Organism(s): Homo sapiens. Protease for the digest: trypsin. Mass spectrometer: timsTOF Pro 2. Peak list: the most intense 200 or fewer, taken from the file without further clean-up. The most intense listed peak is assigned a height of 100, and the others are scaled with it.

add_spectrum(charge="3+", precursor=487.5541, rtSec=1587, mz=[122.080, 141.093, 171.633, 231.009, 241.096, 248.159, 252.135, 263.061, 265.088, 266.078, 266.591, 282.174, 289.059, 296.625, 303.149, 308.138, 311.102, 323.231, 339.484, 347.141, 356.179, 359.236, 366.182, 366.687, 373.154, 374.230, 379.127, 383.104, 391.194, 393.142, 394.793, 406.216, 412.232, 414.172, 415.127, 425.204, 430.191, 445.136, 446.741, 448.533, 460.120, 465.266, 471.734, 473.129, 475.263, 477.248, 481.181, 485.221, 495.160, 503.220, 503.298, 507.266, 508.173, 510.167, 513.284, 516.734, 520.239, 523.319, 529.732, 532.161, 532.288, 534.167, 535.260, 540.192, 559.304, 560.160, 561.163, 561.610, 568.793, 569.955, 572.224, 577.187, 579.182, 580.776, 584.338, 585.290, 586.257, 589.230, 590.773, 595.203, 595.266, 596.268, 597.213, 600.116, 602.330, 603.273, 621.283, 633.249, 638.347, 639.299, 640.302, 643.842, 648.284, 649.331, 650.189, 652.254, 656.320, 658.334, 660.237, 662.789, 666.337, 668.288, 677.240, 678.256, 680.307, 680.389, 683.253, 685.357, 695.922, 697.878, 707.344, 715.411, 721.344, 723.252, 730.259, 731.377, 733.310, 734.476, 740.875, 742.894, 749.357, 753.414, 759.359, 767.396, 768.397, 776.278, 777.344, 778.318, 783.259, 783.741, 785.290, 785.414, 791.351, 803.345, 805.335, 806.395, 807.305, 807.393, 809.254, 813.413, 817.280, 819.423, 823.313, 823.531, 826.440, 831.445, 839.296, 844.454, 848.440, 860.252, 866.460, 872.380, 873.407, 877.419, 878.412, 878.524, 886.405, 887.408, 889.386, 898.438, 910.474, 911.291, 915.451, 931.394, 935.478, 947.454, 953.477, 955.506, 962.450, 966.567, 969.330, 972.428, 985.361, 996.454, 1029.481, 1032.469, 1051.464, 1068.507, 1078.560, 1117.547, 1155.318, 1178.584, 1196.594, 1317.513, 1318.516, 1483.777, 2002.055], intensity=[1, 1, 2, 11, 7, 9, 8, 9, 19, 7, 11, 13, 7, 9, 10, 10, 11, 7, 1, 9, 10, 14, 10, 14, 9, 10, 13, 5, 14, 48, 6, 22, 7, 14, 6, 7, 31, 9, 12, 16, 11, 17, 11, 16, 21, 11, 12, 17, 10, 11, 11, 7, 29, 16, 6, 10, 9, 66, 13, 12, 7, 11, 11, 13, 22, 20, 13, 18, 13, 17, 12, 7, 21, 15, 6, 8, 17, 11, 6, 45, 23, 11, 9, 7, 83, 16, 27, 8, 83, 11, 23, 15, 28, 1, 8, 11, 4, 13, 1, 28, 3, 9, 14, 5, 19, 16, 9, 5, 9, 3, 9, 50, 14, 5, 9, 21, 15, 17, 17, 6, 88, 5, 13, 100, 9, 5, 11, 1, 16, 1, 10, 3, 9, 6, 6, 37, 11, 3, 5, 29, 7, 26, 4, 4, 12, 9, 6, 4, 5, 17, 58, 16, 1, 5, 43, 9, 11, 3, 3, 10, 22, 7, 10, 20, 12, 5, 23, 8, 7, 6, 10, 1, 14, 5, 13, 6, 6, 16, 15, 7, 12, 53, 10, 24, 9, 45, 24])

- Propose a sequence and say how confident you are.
  1. TM[+31.9898]QDSVEDFKTK (90%)

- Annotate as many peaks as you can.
  - 248.159: y2
- 265.088: b2
- 359.236: y3-NH3
- 391.194: int. DFK
- 393.142: b3
- 430.191: int. QDSV
- 477.248: y8^2+
- 508.173: b4
- 520.239: int. EDFK
- 523.319: y4
- 577.187: b5-H2O
- 595.203: b5
- 638.347: y5
- 677.240: b6-NH3
- 680.307: y11^2+
- 767.396: y6
- 768.397: y6 iso1
- 823.313: b7
- 848.440: y7-H2O
- 866.460: y7
- 935.478: y8-H2O
- 953.477: y8
- 1068.507: y9
- 1178.584: y10-H2O
- 1196.594: y10